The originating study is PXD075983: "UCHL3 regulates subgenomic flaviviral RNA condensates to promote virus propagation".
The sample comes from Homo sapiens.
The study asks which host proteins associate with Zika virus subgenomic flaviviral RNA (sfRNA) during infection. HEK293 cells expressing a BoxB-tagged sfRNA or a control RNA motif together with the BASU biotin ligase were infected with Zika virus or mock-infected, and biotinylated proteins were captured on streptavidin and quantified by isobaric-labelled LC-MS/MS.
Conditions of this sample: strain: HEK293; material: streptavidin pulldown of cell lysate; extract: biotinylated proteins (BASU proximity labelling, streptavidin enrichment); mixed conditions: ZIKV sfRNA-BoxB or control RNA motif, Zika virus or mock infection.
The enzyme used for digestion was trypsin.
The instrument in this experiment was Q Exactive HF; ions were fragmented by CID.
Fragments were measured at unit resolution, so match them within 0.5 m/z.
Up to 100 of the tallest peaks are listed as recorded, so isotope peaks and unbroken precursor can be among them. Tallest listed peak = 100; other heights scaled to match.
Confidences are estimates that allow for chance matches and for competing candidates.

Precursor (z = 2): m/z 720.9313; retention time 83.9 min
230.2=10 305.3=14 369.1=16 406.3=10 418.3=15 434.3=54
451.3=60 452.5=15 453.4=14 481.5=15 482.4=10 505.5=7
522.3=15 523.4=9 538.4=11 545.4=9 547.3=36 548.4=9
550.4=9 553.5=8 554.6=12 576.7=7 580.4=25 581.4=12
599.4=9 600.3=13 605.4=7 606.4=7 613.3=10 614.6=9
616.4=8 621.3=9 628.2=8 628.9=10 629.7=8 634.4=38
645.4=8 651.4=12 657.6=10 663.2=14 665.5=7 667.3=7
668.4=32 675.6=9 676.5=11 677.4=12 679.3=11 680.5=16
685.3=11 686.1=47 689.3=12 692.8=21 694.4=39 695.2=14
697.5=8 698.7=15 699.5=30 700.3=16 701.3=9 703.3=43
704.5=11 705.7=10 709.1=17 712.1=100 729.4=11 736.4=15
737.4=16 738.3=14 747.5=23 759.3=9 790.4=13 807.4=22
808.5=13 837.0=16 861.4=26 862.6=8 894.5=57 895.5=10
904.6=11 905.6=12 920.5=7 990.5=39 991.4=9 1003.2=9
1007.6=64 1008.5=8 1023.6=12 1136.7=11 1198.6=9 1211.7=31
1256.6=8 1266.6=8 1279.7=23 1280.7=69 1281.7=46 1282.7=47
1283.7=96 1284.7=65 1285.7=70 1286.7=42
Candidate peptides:
* [+304.2071]-ELSLNEK[+304.2071] (99%)
Modifications: a TMTpro tag on the N-terminus and a TMTpro tag on K7
Calculated mass: 1439.8481 Da
Precursor mass error: -0.0 ppm
Share of listed intensity explained: 36%
Bond coverage: 6 of 6
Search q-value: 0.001
Protein match: Transducin-like enhancer protein 4 (TLE4, Q04727)
Position in protein: 309-315
Organism: Homo sapiens
Order taken from the database: none
Fragment matches: 712.1 precursor-H2O++, 1007.6 y6, 451.3 y1, 894.5 y5, 434.3 b1, 990.5 b6, 694.4 y3, 634.4 b3, 547.3 b2, 861.4 b5, 580.4 y2, 747.5 b4, 807.4 y4, 452.5 y1 M+1, 695.2 y3 M+1, 790.4 y4-NH3, 808.5 y4 M+1, 581.4 y2 M+1, 729.4 b4-H2O, 895.5 y5 M+1, 406.3 a1, 991.4 b6 M+1, 548.4 b2 M+1, 1008.5 y6 M+1, 862.6 b5 M+1, 616.4 b3-H2O, 606.4 a3